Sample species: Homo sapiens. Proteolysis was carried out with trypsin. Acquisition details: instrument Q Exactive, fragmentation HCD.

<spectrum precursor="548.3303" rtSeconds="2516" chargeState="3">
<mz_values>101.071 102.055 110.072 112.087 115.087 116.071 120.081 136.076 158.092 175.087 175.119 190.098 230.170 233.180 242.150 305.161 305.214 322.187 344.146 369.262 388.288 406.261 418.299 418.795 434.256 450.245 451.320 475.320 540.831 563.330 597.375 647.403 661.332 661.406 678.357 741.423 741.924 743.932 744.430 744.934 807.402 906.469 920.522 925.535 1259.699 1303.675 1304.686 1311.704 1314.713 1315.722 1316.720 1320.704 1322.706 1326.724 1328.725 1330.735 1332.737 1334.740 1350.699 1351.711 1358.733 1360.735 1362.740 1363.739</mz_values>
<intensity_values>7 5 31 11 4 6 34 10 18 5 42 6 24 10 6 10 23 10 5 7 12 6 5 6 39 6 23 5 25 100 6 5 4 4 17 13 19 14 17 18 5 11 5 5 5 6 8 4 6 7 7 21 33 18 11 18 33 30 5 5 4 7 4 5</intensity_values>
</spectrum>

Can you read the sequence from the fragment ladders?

The precursor's neutral mass is 1641.969 Da, given m/z 548.3303 and charge 3+.

For the y series, read from the C-terminus and start from water plus a proton (19.018):
y1 175.119: +156.101 = R
y2 322.187: +147.068 = F
y3 450.245: +128.058 = Q
y4 563.330: +113.085 = L/I
y5 678.357: +115.027 = D
y6 807.402: +129.045 = E
y7 906.469: +99.067 = V
Remaining mass between the last y ion and MH+: 736.51 = K(+304.21) with the terminal +304.21

Result: [+304.2071]-K[+304.2071]VEDLQFR, 1641.970 Da (calculated). Caveat: nothing in these steps tells L from I.

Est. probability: 99%
Ion assignments: {"y4": 563.330, "y1": 175.119, "immonium F": 120.081, "b4 2+": 540.831, "intact tag": 305.214, "y1-NH3": 158.092, "y5": 678.357, "y7": 906.469, "immonium R-NH3": 112.087, "y2": 322.187, "y2-NH3": 305.161, "b1 2+": 369.262, "immonium Q": 101.071, "b2 2+": 418.795, "b5 2+": 597.375, "y3": 450.245, "immonium E": 102.055, "y6": 807.402, "internal VED": 344.146, "b6 2+": 661.406, "y5-NH3": 661.332}